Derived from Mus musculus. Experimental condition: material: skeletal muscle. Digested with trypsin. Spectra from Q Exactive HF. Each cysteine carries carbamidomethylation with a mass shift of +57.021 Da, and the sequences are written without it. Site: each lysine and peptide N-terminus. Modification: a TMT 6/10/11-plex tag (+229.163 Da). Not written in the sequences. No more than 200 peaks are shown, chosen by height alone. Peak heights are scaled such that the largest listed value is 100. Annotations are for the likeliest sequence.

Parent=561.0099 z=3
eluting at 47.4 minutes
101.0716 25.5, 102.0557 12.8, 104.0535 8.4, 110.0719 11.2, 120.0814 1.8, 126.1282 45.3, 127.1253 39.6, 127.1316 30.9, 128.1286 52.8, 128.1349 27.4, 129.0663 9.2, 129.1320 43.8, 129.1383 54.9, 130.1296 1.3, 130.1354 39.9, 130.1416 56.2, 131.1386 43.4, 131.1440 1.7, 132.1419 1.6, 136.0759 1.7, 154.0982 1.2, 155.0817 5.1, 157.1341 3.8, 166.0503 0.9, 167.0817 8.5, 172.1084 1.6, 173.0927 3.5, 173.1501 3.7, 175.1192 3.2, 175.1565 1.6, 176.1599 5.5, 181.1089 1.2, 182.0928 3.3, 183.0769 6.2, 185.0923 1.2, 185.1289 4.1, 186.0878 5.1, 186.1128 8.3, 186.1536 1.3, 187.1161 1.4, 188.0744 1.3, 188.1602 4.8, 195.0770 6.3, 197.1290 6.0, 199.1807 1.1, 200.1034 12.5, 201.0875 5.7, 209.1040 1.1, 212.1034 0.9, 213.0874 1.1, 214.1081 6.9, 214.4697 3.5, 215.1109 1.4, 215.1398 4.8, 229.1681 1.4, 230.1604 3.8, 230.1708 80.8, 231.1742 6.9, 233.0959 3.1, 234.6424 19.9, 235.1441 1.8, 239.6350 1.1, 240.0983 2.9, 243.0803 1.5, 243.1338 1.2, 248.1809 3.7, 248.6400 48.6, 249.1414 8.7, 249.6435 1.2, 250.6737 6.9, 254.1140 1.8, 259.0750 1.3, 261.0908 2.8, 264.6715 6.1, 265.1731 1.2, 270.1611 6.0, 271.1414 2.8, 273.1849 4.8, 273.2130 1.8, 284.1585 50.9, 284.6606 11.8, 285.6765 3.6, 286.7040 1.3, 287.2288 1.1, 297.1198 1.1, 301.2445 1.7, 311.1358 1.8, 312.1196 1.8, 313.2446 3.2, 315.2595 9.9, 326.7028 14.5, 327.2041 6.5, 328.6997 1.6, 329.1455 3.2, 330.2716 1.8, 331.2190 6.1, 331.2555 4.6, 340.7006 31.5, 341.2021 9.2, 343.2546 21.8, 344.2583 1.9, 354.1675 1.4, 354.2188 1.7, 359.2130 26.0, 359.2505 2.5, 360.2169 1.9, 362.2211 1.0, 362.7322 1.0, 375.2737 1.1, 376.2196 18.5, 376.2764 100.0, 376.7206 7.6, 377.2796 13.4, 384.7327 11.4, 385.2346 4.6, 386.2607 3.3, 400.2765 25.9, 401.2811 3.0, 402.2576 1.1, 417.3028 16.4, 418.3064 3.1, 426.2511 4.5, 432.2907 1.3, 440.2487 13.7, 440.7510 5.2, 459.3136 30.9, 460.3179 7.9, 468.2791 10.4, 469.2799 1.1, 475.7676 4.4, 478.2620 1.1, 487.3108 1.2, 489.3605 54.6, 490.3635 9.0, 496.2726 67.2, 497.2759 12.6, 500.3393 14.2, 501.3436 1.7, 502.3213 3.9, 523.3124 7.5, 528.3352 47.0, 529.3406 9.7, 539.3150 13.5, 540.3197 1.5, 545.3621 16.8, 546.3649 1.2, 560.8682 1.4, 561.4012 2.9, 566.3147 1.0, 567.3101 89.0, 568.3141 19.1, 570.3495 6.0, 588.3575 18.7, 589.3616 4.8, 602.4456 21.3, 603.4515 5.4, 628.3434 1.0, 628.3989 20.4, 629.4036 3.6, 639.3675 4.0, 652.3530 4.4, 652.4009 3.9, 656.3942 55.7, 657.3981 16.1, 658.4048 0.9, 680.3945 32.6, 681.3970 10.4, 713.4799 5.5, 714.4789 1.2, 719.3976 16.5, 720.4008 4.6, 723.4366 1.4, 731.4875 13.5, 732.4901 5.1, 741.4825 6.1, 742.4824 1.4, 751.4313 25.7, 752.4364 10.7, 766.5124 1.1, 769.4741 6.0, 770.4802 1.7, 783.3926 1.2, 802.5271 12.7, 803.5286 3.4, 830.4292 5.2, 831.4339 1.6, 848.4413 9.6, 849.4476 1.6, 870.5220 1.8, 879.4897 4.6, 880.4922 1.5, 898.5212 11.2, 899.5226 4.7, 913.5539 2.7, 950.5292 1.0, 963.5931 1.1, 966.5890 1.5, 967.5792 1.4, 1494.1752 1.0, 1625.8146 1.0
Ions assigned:
y1 +K 376.2764
y2 +L 489.3605
y3 +L 602.4456
y4 +E 731.4875
y5 +A 802.5271
b1 +E 359.2130
b2 +H 496.2726
b2++ 248.6400
b3 +A 567.3101
b3++ 284.1585
b4 +L 680.3945
b4++ 340.7006
b5 +A 751.4313
b5++ 376.2196
b6 +Q 879.4897
b6++ 440.2487
b7 +A 950.5292
b7++ 475.7676
y1-NH3 359.2505
y4-H2O 713.4799
y6-NH3 913.5539
b2-H2O 478.2620
b2-H2O++ 239.6350
a1 331.2190
a2 468.2791
a3 539.3150
a4 652.4009
a5 723.4366
AL-CO internal 157.1341
AQ-CO internal 172.1084
AE-CO internal 173.0927
HA-CO internal 181.1089
AE-H2O internal 183.0769
AL internal 185.1289
AQ internal 200.1034
AE internal 201.0875
HA internal 209.1040
EL-CO internal 215.1398
EL internal 243.1338
AQA internal 271.1414
QAE-H2O internal 311.1358
QAE internal 329.1455
Q immonium 101.0716
E immonium 102.0557
H immonium 110.0719
cleaved tag 230.1708
reporter ion 126.1282
reporter ion 127.1253
reporter ion 127.1316
reporter ion 128.1286
reporter ion 128.1349
reporter ion 129.1320
reporter ion 129.1383
reporter ion 130.1296
reporter ion 130.1354
reporter ion 130.1416
reporter ion 131.1386
reporter ion 131.1440
reporter ion isotope 132.1419
cleaved tag isotope 231.1742
b2++ isotope 249.1414
b2++ 2nd isotope 249.6435
b3++ isotope 284.6606
b4++ isotope 341.2021
b1 isotope 360.2169
b5++ isotope 376.7206
y1 isotope 377.2796
b6++ isotope 440.7510
a2 isotope 469.2799
y2 isotope 490.3635
b2 isotope 497.2759
a3 isotope 540.3197
b3 isotope 568.3141
y3 isotope 603.4515
b4 isotope 681.3970
y4-H2O isotope 714.4789
y4 isotope 732.4901
b5 isotope 752.4364
y5 isotope 803.5286
b6 isotope 880.4922
Candidate peptides:
- EHALAQAELLK, probability 99%
Modified residues: only the fixed ones
Elemental formula: C70[13C]8H131N17[15N]2O21
Mass error: +6.1 ppm
Intensity explained: 67%
Cleavages seen: 10 of 10
Source protein: Secretory carrier-associated membrane protein 1 (Scamp1, Q8K021)
Residues: 79-89
Taxon: Mus musculus
Neutral mass: 1680.008 Da
Looks chimeric with: IGQQIEMEM[Oxidation]K, charge 3, m/z 560.98; its peaks: b2 400.2765, y2 523.3124, b3 528.3352, y3 652.3530, b4 656.3942, b5 769.4741, y4 783.3926, b6 898.5212